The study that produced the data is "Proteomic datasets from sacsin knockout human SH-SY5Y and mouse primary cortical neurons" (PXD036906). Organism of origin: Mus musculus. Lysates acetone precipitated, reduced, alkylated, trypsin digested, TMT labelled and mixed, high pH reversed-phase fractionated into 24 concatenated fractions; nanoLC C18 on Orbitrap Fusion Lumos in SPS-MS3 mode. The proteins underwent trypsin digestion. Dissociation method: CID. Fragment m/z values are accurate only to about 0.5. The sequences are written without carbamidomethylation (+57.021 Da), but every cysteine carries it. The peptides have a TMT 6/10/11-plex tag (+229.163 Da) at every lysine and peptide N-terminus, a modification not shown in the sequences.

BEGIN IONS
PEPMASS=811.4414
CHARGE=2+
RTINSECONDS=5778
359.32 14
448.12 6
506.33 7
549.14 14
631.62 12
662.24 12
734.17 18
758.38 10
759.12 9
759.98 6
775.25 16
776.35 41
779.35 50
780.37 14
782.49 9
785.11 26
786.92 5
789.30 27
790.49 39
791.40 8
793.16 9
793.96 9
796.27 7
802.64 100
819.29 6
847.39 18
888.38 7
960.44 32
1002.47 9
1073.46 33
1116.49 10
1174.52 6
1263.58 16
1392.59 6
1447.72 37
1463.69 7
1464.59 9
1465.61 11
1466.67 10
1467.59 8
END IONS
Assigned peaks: 802.64 precursor-H2O^2+, 1447.72 b11, 1073.46 b7, 960.44 b6, 847.39 b5, 734.17 b4, 1263.58 y11, 775.25 y7, 549.14 y5, 662.24 y6, 758.38 y7-NH3, 1116.49 y10, 1002.47 y9, 506.33 b2, 888.38 y8, 1174.52 b8, 448.12 y4, 819.29 a5
Putative peptide: EFNNLLITGTDR (99%)
Chemical formula: C68[13C]4H117N18[15N]O23
Monoisotopic mass: 1620.8674 Da
Cleavages seen: 9 of 11
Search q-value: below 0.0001
Protein: Liprin-alpha 1 (Ppfia1, B8QI33)